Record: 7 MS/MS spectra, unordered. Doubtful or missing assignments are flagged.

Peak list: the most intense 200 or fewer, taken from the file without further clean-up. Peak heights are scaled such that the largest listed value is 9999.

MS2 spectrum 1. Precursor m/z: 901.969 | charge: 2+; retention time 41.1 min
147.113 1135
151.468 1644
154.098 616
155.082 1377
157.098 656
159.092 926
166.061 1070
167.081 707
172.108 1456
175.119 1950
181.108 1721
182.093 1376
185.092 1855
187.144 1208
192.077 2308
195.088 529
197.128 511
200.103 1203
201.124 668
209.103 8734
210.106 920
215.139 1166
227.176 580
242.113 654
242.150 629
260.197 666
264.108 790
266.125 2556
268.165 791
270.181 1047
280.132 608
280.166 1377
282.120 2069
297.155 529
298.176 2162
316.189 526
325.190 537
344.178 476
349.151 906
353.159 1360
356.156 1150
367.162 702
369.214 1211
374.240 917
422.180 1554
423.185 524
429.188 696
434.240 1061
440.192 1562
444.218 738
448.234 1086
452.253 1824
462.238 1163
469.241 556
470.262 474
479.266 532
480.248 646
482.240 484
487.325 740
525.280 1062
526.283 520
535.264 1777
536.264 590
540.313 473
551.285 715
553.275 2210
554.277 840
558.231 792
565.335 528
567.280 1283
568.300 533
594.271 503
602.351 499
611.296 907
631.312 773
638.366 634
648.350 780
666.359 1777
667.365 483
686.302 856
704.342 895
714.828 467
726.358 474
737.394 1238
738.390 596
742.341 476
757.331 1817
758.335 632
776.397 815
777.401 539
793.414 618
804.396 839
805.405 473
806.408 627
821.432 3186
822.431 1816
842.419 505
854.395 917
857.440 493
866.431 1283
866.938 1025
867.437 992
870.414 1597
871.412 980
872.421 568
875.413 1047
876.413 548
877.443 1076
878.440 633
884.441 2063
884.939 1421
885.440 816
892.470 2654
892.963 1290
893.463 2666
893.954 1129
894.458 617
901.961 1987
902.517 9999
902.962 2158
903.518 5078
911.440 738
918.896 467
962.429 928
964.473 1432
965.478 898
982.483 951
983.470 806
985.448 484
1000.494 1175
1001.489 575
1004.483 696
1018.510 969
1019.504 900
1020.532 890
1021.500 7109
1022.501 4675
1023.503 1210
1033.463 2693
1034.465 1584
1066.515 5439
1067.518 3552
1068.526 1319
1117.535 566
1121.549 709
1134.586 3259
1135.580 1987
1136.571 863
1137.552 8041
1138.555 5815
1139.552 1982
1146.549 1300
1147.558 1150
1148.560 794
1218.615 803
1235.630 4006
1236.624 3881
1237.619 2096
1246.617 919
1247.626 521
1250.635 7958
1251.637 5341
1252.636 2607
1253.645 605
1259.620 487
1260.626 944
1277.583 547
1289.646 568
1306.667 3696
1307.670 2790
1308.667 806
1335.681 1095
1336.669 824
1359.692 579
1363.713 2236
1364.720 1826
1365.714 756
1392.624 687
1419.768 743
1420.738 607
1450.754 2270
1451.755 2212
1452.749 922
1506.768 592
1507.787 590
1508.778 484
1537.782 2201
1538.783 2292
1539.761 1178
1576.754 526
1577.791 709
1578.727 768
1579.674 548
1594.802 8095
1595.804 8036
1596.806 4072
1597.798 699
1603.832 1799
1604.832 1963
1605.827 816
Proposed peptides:
  QAPSIATIGSTC[+71.0371]DLNLK (prob. 75%)
Peak identities:
mz,ion
147.113,y1
172.108,a2
182.093,b2-H2O
200.103,b2
260.197,y2
280.132,b3-NH3
280.166,internal-PSI-H2O
297.155,b3
298.176,internal-PSI
367.162,b4-NH3
369.214,internal-APSI
374.240,y3
470.262,internal-PSIAT
479.266,b5-H2O
480.248,b5-NH3
487.325,y4
551.285,b6-NH3
602.351,y5
776.397,y6
777.401,y6+i
793.414,y15-H2O^2
877.443,y7
878.440,y7+i
893.463,precursor-NH3^2
964.473,y8
965.478,y8+i
1004.483,y9-NH3
1021.500,y9
1022.501,y9+i
1023.503,y9+2i
1134.586,y10
1135.580,y10+i
1218.615,y11-NH3
1235.630,y11
1236.624,y11+i
1237.619,y11+2i
1289.646,y12-NH3
1306.667,y12
1307.670,y12+i
1308.667,y12+2i
1419.768,y13
1506.768,y14
1603.832,y15
1604.832,y15+i
1605.827,y15+2i

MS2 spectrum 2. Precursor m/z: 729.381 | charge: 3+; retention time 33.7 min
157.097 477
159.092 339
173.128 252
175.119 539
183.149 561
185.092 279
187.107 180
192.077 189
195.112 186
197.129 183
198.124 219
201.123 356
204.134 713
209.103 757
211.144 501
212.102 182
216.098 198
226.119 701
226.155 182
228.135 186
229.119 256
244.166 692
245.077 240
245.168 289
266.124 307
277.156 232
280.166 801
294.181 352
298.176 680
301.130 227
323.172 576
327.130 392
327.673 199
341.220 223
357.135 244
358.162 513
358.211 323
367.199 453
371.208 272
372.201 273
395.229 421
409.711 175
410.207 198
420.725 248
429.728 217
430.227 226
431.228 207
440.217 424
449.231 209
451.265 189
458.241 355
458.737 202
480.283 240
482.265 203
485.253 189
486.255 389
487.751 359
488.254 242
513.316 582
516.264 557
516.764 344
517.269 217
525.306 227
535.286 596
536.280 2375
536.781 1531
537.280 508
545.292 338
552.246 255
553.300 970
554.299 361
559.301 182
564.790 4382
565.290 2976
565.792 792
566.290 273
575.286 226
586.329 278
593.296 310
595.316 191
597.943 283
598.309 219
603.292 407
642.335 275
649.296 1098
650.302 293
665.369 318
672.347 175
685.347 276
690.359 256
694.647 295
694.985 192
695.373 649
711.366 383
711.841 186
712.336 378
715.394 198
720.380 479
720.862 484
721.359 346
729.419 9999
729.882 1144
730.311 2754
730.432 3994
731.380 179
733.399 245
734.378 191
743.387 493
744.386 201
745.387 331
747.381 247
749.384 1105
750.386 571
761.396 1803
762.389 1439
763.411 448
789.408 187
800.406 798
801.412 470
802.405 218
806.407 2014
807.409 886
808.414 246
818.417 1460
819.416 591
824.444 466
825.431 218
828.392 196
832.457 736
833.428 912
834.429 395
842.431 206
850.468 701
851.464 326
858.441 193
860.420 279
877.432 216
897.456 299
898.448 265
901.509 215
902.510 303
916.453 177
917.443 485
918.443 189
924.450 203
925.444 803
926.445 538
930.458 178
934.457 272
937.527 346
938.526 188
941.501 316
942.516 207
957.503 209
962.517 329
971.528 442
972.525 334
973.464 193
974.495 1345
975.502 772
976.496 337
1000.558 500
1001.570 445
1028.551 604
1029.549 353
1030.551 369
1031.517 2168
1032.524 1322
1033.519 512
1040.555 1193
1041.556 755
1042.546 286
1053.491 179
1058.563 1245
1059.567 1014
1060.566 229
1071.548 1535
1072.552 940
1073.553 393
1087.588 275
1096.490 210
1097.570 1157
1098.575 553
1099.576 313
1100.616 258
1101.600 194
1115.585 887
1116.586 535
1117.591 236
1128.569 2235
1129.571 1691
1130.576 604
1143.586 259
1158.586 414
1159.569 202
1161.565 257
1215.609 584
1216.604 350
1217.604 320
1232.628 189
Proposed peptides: no confident match

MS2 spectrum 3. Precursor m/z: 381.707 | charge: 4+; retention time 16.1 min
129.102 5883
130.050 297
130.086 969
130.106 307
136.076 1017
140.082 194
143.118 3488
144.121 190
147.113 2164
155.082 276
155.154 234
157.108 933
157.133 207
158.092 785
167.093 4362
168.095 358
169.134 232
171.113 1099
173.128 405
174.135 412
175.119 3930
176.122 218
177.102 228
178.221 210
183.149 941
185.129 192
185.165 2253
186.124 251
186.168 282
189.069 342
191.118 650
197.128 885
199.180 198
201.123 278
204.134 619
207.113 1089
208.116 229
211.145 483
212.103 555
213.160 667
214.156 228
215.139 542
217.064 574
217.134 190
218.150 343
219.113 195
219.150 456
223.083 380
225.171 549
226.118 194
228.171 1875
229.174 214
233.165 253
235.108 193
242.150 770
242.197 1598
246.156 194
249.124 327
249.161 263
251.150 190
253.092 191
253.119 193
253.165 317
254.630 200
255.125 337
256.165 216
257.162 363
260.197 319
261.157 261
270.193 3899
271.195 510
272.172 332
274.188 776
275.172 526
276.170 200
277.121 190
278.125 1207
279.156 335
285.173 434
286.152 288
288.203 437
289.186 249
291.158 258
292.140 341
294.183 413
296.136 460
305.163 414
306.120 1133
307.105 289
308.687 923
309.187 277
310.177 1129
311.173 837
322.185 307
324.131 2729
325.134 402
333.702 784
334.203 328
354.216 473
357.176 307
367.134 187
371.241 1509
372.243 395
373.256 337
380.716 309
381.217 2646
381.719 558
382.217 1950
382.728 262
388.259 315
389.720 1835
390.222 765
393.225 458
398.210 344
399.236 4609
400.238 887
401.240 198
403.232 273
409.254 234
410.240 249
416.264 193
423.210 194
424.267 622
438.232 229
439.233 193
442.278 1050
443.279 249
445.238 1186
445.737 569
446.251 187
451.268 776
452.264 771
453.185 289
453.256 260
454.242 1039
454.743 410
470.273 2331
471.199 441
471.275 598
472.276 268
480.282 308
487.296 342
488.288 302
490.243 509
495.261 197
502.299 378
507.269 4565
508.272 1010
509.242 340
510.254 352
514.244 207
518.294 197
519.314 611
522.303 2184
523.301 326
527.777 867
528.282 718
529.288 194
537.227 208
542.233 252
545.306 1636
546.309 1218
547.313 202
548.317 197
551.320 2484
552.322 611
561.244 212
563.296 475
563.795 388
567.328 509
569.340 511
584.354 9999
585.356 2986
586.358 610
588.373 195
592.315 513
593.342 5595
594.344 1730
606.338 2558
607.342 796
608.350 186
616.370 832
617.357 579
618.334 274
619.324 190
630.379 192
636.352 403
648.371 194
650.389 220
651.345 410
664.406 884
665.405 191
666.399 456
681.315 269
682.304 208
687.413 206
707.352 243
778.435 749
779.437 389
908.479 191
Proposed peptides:
  RLEAFEH[+57.0215]PNVVR (prob. 90%)
Peak identities:
mz,ion
157.108,y1-H2O
158.092,y1-NH3
175.119,y1
176.122,y1+i
191.118,b3-H2O^2
242.197,a2
253.165,b2-NH3
257.162,y2-NH3
270.193,b2
271.195,b2+i
274.188,y2
311.173,internal-PNV
371.241,a3
372.243,a3+i
373.256,y3
389.720,y6^2
390.222,y6^2+i
399.236,b3
400.238,b3+i
401.240,b3+2i
410.240,internal-PNVV
442.278,a4
443.279,a4+i
445.238,y7-H2O^2
445.737,y7-H2O^2+i
452.264,b4-H2O
454.242,y7^2
454.743,y7^2+i
470.273,b4
471.199,internal-FEH[+57.0215]
471.275,b4+i
472.276,b4+2i
487.296,y4
510.254,b8-H2O^2
527.777,y8^2
528.282,y8^2+i
563.296,y9^2
563.795,y9^2+i
567.328,y5-NH3
584.354,y5
585.356,y5+i
586.358,y5+2i
778.435,y6
779.437,y6+i

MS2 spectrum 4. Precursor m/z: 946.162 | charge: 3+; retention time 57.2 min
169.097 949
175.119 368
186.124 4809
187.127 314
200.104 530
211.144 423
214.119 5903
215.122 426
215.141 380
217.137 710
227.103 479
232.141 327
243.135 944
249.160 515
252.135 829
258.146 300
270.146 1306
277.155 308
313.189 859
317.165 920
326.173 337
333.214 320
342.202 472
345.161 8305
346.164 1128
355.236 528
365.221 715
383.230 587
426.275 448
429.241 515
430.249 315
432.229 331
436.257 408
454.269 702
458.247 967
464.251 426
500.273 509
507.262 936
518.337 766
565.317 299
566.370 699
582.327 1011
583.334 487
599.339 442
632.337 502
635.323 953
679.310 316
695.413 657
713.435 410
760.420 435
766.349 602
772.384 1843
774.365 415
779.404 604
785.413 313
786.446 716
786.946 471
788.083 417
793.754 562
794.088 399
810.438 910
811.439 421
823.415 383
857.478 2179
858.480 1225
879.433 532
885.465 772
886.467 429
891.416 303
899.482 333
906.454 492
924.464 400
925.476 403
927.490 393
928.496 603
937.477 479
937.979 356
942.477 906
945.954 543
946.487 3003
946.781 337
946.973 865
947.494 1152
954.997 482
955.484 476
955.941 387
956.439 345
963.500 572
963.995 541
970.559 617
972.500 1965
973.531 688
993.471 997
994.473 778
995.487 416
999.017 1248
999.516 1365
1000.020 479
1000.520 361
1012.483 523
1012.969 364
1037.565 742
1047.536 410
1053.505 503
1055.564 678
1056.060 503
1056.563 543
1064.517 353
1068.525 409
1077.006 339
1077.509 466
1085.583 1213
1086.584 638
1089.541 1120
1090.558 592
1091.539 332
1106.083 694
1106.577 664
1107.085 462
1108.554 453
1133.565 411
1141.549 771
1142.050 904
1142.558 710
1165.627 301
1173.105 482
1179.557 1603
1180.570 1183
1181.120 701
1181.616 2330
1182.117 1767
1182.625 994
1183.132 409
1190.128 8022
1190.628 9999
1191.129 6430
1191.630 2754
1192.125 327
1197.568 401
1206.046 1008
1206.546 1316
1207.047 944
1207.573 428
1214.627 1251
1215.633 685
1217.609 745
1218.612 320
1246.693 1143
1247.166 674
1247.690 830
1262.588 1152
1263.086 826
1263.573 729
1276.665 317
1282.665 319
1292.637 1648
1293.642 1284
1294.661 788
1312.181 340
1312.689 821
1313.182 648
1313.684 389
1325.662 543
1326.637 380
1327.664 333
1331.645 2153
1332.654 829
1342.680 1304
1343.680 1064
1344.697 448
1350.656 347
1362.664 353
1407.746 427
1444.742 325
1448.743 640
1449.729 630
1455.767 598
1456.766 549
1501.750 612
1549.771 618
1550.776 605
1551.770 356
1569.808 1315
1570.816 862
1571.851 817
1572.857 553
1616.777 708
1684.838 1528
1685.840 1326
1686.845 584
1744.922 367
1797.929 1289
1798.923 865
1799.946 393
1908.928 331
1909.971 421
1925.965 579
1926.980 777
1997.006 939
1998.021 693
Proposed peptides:
  NVMIPATIAQLDNLQELSLHQC[+71.0371]SVK (prob. 70%)
Peak identities:
mz,ion
169.097,internal-PA
186.124,a2
187.127,a2+i
200.104,internal-AQ
211.144,internal-IP
214.119,b2
215.122,b2+i
215.141,internal-TI
243.135,internal-EL
252.135,internal-PAT-H2O
270.146,internal-PAT
313.189,internal-IAQ
317.165,a3
333.214,y3
345.161,b3
346.164,b3+i
383.230,internal-IPAT
426.275,internal-IAQL
430.249,a4
454.269,internal-PATIA
458.247,b4
507.262,y4
582.327,internal-PATIAQ
583.334,internal-PATIAQ+i
635.323,y5
772.384,y6
785.413,y13^2
885.465,y7
886.467,y7+i
955.484,y8-NH3
963.500,y16^2
963.995,y16^2+i
972.500,y8
999.017,y17^2
999.516,y17^2+i
1000.020,y17^2+2i
1000.520,y17^2+3i
1055.564,y18^2
1056.060,y18^2+i
1056.563,y18^2+2i
1085.583,y9
1086.584,y9+i
1106.083,y19^2
1106.577,y19^2+i
1107.085,y19^2+2i
1165.627,b21^2
1181.120,y21-H2O^2
1181.616,y21-NH3^2
1182.117,y21-NH3^2+i
1182.625,y21-NH3^2+2i
1183.132,y21-NH3^2+3i
1190.128,y21^2
1190.628,y21^2+i
1191.129,y21^2+2i
1191.630,y21^2+3i
1214.627,y10
1215.633,y10+i
1312.181,y23^2
1312.689,y23^2+i
1313.182,y23^2+2i
1313.684,y23^2+3i
1325.662,y11-NH3
1342.680,y11
1343.680,y11+i
1455.767,y12
1456.766,y12+i
1569.808,y13
1570.816,y13+i
1684.838,y14
1685.840,y14+i
1686.845,y14+2i
1797.929,y15
1798.923,y15+i
1925.965,y16
1926.980,y16+i
1997.006,y17
1998.021,y17+i

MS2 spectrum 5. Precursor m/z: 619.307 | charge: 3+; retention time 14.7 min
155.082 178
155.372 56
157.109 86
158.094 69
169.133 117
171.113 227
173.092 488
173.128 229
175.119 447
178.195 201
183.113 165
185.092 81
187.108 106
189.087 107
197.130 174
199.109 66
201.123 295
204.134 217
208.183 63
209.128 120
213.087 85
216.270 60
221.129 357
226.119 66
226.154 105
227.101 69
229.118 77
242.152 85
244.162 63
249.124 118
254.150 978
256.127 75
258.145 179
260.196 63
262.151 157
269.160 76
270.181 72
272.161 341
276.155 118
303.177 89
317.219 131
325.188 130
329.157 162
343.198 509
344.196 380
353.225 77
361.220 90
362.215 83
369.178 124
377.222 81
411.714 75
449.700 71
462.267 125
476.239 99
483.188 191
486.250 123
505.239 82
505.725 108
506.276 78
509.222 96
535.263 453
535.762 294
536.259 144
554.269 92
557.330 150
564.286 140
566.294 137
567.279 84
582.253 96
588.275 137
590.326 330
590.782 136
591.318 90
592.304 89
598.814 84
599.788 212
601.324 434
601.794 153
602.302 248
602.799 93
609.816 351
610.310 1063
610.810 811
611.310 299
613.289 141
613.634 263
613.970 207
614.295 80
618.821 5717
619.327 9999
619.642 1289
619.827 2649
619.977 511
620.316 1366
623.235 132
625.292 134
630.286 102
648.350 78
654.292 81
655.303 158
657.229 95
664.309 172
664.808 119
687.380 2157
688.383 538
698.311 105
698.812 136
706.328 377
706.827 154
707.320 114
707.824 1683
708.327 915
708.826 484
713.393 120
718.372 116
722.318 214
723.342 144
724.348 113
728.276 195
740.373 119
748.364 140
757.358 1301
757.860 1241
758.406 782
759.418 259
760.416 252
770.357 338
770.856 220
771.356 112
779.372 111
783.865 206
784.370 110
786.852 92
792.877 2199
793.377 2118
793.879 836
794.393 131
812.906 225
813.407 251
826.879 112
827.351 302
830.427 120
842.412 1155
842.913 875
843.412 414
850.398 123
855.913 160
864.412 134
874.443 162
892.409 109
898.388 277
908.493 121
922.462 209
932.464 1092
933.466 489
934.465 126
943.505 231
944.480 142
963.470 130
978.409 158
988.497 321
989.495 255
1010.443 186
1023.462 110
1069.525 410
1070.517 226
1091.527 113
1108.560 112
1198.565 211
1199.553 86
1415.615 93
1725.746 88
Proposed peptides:
  ATVAVSEEHC[+71.0371]APGATSVR (prob. 75%)
Peak identities:
mz,ion
155.082,b2-H2O
157.109,y1-H2O
158.094,y1-NH3
171.113,internal-VA
173.092,b2
173.128,internal-TV-CO
175.119,y1
183.113,internal-TV-H2O
187.108,internal-VS
189.087,internal-TS
201.123,internal-TV
226.119,internal-APG
254.150,b3-H2O
258.145,internal-AVS
270.181,internal-VAV
272.161,b3
325.188,b4-H2O
343.198,b4
344.196,y7^2
361.220,y3
462.267,y4
483.188,internal-SEEH
535.263,y10^2
535.762,y10^2+i
536.259,y10^2+2i
590.326,y6
590.782,y11-H2O^2
599.788,y11^2
613.634,precursor-NH3^3
613.970,precursor-NH3^3+i
655.303,y12-H2O^2
664.309,y12^2
664.808,y12^2+i
687.380,y7
688.383,y7+i
698.812,y13-H2O^2
707.824,y13^2
708.327,y13^2+i
708.826,y13^2+2i
757.358,y14^2
757.860,y14^2+i
783.865,y15-H2O^2
784.370,y15-H2O^2+i
792.877,y15^2
793.377,y15^2+i
793.879,y15^2+2i
842.412,y16^2
842.913,y16^2+i
843.412,y16^2+2i
932.464,y9
933.466,y9+i
934.465,y9+2i
1069.525,y10
1198.565,y11

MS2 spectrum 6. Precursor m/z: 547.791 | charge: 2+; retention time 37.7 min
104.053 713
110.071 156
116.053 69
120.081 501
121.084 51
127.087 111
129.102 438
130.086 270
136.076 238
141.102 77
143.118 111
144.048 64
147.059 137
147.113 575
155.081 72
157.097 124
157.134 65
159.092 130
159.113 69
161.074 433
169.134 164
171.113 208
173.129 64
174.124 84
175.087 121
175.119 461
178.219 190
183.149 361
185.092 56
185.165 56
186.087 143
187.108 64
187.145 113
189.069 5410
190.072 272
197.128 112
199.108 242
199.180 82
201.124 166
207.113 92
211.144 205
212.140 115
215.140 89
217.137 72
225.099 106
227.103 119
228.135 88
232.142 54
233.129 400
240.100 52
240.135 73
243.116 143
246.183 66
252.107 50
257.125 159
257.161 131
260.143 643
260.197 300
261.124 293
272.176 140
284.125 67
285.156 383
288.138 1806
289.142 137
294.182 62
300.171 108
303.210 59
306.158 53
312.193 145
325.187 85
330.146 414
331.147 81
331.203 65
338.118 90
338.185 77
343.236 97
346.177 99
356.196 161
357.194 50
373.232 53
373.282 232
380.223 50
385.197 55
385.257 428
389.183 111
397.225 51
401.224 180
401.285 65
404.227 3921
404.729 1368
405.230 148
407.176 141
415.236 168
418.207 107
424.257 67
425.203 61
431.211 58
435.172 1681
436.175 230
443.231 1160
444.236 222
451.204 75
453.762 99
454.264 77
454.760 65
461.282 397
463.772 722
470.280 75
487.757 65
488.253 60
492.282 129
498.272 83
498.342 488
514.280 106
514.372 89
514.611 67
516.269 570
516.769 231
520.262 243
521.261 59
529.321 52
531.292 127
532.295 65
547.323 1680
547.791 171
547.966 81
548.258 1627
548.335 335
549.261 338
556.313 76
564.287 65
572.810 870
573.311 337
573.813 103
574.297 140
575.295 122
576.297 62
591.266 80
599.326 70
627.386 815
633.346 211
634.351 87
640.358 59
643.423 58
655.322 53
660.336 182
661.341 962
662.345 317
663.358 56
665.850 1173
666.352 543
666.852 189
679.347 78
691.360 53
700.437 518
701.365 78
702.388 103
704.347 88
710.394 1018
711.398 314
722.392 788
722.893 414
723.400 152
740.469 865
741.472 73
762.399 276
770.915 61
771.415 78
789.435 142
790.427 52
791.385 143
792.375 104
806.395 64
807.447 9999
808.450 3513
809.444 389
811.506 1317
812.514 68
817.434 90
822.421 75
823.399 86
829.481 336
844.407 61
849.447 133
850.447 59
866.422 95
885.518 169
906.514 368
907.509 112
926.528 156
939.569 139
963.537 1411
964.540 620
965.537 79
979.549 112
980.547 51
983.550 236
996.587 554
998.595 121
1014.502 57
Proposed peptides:
  MGVPYC[+71.0371]IIK (prob. 75%)
Peak identities:
mz,ion
104.053,imm. M
129.102,y1-H2O
130.086,y1-NH3
136.076,imm. Y
147.113,y1
157.097,internal-GV
161.074,a2
169.134,internal-VP-CO
189.069,b2
190.072,b2+i
197.128,internal-VP
233.129,internal-PY-CO
260.143,a3
260.197,y2
261.124,internal-PY
288.138,b3
289.142,b3+i
338.118,internal-YC[+71.0371]
373.282,y3
401.224,internal-C[+71.0371]II
404.227,y6^2
404.729,y6^2+i
405.230,y6^2+2i
435.172,internal-PYC[+71.0371]
436.175,internal-PYC[+71.0371]+i
451.204,internal-YC[+71.0371]I
453.762,y7^2
454.264,y7^2+i
529.321,y4-H2O
547.791,precursor^2
548.258,internal-PYC[+71.0371]I
549.261,internal-PYC[+71.0371]I+i
564.287,internal-YC[+71.0371]II
661.341,internal-PYC[+71.0371]II
662.345,internal-PYC[+71.0371]II+i
710.394,y5
711.398,y5+i
790.427,y6-NH3
807.447,y6
808.450,y6+i
906.514,y7
907.509,y7+i
963.537,y8
964.540,y8+i
965.537,y8+2i

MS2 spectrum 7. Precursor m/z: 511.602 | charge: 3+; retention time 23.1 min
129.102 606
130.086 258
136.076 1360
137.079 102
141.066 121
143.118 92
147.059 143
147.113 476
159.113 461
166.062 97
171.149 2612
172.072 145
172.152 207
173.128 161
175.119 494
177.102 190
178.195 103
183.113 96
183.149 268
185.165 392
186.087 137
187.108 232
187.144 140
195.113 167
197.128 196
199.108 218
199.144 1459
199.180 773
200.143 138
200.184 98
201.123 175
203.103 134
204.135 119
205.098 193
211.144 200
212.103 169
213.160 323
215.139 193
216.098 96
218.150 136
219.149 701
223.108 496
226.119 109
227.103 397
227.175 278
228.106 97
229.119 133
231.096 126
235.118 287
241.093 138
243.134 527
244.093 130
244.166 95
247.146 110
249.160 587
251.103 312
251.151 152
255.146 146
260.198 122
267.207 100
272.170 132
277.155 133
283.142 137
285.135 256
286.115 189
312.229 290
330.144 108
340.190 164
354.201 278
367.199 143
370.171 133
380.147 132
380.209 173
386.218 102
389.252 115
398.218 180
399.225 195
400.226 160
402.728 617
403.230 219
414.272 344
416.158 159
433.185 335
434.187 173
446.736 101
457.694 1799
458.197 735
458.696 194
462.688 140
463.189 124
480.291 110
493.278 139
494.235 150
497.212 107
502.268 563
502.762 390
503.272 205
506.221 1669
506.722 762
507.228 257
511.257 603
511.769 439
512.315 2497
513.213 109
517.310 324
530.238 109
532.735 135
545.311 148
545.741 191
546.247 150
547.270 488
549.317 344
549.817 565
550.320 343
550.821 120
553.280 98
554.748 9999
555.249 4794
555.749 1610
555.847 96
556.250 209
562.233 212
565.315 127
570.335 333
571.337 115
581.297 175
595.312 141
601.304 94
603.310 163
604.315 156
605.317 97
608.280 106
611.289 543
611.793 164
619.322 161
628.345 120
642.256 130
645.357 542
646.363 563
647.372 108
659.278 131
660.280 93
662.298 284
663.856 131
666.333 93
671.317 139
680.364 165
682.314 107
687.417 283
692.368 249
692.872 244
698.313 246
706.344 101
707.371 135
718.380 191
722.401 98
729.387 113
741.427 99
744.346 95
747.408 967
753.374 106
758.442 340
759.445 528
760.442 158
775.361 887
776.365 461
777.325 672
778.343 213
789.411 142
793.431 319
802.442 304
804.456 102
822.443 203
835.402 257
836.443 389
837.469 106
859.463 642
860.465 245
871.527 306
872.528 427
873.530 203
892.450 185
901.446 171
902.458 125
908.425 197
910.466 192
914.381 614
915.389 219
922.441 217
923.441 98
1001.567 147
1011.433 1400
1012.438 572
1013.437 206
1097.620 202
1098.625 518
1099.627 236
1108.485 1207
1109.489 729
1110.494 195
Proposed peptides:
  VVIIPPHDDC[+71.0371]TPR (prob. 75%)
Peak identities:
mz,ion
171.149,a2
172.152,a2+i
175.119,y1
183.149,internal-IP-CO
185.165,internal-VI-CO
195.113,internal-PP
199.108,internal-TP
199.144,b2
199.180,internal-II-CO
200.184,internal-II-CO+i
211.144,internal-IP
213.160,internal-VI
227.175,internal-II
235.118,internal-PH
255.146,y2-NH3
272.170,y2
312.229,b3
457.694,y7^2
458.197,y7^2+i
458.696,y7^2+2i
497.212,y8-H2O^2
506.221,y8^2
506.722,y8^2+i
507.228,y8^2+2i
530.238,y4-NH3
545.741,y9-H2O^2
546.247,y9-H2O^2+i
547.270,y4
554.748,y9^2
555.249,y9^2+i
555.749,y9^2+2i
556.250,y9^2+3i
611.289,y10^2
611.793,y10^2+i
662.298,y5
777.325,y6
914.381,y7
915.389,y7+i
1011.433,y8
1012.438,y8+i
1013.437,y8+2i
1108.485,y9
1109.489,y9+i
1110.494,y9+2i

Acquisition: Source species: Homo sapiens. Flag immunoprecipitation-mass spectrometry was used to find proteins that interact with CDK4, seeking deubiquitinases that control CDK4 stability. HEK-293T cells were transfected with Flag-tagged CDK4 or an empty Flag vector and the anti-Flag pull-downs were compared. Sample conditions: strain: HEK-293T; material: cells; genotype: Flag-CDK4 overexpression; treatment: anti-Flag immunoprecipitation; time: 48 h after transfection; extract: Flag M2-agarose pull-down, SDS-PAGE. Digestion protease: trypsin. Data were collected with HCD fragmentation on Orbitrap Fusion Lumos.